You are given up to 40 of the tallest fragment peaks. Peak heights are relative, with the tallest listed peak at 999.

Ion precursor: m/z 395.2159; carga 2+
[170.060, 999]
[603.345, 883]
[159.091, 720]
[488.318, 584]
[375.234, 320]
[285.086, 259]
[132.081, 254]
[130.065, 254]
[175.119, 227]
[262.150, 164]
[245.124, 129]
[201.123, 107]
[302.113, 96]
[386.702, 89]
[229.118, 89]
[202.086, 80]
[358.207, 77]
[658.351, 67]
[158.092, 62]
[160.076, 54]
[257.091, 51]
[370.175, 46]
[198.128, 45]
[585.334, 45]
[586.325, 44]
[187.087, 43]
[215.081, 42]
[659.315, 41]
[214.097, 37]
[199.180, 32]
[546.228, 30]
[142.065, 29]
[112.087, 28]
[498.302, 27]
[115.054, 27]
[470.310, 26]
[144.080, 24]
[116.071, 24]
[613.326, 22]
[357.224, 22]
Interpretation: (ac)-MAGLTVR (fair)
Observed mass: 788.417 Da
Labelled peaks:
* 175.119 = y1
* 375.234 = y3
* 488.318 = y4
* 302.113 = b3
* 158.092 = y1-NH3
* 357.224 = y3-H2O
* 358.207 = y3-NH3
* 470.310 = y4-H2O
* 386.702 = prec-NH3++
* 112.087 = immonium R-NH3

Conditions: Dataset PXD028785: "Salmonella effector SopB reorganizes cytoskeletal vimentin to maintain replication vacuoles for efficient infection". The specimen is from Homo sapiens. Recorded for this sample: material: cell lysate; extract: anti-vimentin immunoprecipitation. Cleaved with trypsin. The mass spectrometer used was Q Exactive HF, with HCD as the fragmentation method.